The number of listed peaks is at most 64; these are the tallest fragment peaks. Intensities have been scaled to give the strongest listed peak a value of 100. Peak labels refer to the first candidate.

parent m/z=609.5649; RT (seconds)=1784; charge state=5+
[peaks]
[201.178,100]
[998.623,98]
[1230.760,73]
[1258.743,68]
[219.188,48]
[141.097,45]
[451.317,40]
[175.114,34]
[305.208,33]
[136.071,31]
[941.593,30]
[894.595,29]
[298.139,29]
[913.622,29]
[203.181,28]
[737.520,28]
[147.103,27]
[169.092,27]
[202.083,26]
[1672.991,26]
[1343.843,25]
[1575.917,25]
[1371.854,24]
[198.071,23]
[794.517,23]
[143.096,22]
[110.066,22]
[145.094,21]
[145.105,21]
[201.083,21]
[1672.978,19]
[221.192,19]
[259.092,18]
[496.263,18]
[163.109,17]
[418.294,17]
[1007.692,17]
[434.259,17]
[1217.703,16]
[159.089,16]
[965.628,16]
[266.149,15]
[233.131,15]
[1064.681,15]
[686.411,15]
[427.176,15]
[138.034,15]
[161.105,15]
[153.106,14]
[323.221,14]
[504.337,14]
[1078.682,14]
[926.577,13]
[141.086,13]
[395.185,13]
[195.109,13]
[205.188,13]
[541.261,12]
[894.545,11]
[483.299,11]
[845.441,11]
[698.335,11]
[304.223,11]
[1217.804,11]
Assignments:
- internal PPA, 266.149
- internal PAE, 298.139
- y6 2+, 504.337
- b7 2+, 686.411
- b1, 737.520
- a3, 913.622
- b3, 941.593
- b4, 998.623
- y7, 1078.682
- b6, 1258.743
- y12, 1575.917
- y13, 1672.978
First choice: [iTRAQ8plex]-K[iTRAQ8plex]GFGPYLPPAEEAAISSLK[iTRAQ8plex]R, probability 0.90
Modified residues: an iTRAQ 8-plex tag on the N-terminus, an iTRAQ 8-plex tag on K1 and an iTRAQ 8-plex tag on K19
Calculated mass: 3042.7634 Da
Precursor mass error: +8.1 ppm
Backbone bonds with an ion: 8 of 19
Precursor neutral mass: 3042.788 Da

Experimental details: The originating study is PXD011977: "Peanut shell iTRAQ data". The specimen is from Arachis hypogaea. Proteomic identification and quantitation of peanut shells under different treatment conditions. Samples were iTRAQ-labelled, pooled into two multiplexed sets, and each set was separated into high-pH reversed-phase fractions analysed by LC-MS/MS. Recorded for this sample: run type: fraction series; material: shell; extract: high-pH reversed-phase peptide fraction; itraq channels: mixed treatment conditions. Digest: trypsin. Recorded on TripleTOF 5600.